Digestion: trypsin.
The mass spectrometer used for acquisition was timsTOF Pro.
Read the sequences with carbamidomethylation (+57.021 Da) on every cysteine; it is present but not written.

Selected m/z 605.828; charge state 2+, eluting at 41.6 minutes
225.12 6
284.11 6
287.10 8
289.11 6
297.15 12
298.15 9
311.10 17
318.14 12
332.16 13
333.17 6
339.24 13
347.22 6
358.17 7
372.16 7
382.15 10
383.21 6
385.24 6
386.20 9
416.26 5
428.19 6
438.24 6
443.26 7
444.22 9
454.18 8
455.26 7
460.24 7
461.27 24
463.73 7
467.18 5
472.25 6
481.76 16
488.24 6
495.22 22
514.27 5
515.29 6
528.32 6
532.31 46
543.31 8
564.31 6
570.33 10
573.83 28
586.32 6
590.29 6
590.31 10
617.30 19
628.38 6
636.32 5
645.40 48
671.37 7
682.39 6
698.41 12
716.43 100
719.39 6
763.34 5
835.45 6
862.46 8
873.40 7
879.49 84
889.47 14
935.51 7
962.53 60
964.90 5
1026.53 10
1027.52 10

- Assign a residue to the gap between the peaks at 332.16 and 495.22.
  The residue matching the gap of 163.06 is tyrosine (Y), residue mass 163.06.

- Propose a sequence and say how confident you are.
  AIM[Oxidation]YALANTVK (99%)

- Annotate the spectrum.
  * 347.22 = y3
* 461.27 = y4
* 532.31 = y5
* 645.40 = y6
* 716.43 = y7
* 879.49 = y8
* 1026.53 = y9
* 332.16 = b3
* 495.22 = b4
* 443.26 = y4-H2O
* 698.41 = y7-H2O
* 862.46 = y8-NH3
* 962.53 = y9-CH4SO
* 573.83 = p-CH4SO^2
* 386.20 = int ANTV
* 1027.52 = y9+i

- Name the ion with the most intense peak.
  The peak at m/z 716.43 is y7: the last 7 residues (ALANTVK), charge 1+.

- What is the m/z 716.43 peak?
  m/z 716.43 is identified as y7, representing the last 7 residues (ALANTVK), charge 1+.

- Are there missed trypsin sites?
  None were missed.

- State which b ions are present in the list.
  b3 and b4.